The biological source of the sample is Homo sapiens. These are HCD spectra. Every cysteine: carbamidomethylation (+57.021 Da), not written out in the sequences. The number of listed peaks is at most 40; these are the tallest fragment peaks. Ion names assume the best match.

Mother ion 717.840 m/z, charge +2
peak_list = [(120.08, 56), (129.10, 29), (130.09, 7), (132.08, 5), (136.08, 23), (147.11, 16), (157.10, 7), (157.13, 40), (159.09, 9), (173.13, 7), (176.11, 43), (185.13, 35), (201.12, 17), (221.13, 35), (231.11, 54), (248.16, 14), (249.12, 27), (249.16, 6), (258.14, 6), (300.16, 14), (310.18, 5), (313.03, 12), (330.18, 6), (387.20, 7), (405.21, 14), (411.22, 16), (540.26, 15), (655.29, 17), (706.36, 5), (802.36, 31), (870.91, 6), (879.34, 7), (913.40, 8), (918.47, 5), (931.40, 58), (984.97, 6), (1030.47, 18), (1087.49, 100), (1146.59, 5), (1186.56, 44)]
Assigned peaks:
* 120.08 = F immonium
* 129.10 = y1-H2O
* 130.09 = y1-NH3
* 136.08 = Y immonium
* 147.11 = y1
* 157.10 = int(VG)
* 173.13 = int(TV-CO)
* 201.12 = int(TV)
* 221.13 = a2
* 231.11 = b2-H2O
* 248.16 = y2
* 249.12 = b2
* 258.14 = int(TVG)
* 330.18 = b3-H2O
* 387.20 = b4-H2O
* 405.21 = b4
* 411.22 = y3
* 540.26 = y4
* 655.29 = y5
* 802.36 = y6
* 913.40 = y7-H2O
* 931.40 = y7
* 1030.47 = y8
* 1087.49 = y9
* 1186.56 = y10
Best match: FTVGVEFDEYTK, confident, 99%
PTMs: none
Calculated mass: 1433.6715 Da
Cleavages seen: 10 of 11